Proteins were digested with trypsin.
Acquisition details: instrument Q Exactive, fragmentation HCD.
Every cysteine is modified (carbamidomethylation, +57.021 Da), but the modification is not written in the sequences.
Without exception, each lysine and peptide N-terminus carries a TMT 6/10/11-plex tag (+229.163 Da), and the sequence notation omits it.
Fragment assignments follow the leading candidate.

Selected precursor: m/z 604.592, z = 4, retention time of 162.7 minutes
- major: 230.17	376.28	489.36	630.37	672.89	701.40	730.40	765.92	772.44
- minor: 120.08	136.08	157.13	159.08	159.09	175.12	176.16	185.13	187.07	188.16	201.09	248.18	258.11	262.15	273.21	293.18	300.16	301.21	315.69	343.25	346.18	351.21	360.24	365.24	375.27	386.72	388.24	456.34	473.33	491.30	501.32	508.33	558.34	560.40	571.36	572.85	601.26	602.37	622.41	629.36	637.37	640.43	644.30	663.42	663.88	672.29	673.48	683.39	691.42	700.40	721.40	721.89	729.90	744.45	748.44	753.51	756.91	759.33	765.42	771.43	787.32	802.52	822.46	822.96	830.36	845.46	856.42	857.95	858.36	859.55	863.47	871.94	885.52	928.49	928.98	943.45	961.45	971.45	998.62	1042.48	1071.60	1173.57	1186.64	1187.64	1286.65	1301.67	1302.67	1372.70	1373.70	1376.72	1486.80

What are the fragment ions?
376.28 = y1 +K | 489.36 = y2 +I | 560.40 = y3 +A | 673.48 = y4 +L | 802.52 = y5 +E | 859.55 = y6 +G | 508.33 = y7^2 +R | 572.85 = y8^2 +Q[Deamidated] | 637.37 = y9^2 +E | 672.89 = y10^2 +A | 730.40 = y11^2 +D | 765.92 = y12^2 +A | 822.46 = y13^2 +I | 301.21 = b1 +A | 388.24 = b2 +S | 501.32 = b3 +L | 630.37 = b4 +E | 701.40 = b5 +A | 772.44 = b6 +A | 885.52 = b7 +I | 1071.60 = b9 +AD | 871.94 = b15^2 | 928.49 = b16^2 +L | 998.62 = y7-17 | 663.88 = y10-18^2 | 721.40 = y11-18^2 | 721.89 = y11-17^2 | 756.91 = y12-18^2 | 683.39 = b5-18 | 273.21 = a1 | 360.24 = a2 | 473.33 = a3 | 602.37 = a4 | 744.45 = a6 | 157.13 = int(AI-28) | 159.08 = int(AD-28) | 185.13 = int(AI) | 187.07 = int(AD) | 201.09 = int(EA) | 258.11 = int(ADA) | 300.16 = int(IAD) | 230.17 = whole tag | 822.96 = y13^2 isotope

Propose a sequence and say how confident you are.
ASLEAAIADAEQ[Deamidated]RGELAIK (0.99)

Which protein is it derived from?
Keratin, type II cytoskeletal 8 (KRT8, P05787), residues 329 to 347.

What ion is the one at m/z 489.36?
m/z 489.36 is assigned as y2, that is, the last 2 residues (IK), charge 1+.

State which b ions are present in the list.
b1, b2, b3, b4, b5, b6, b7, b9, b15 and b16.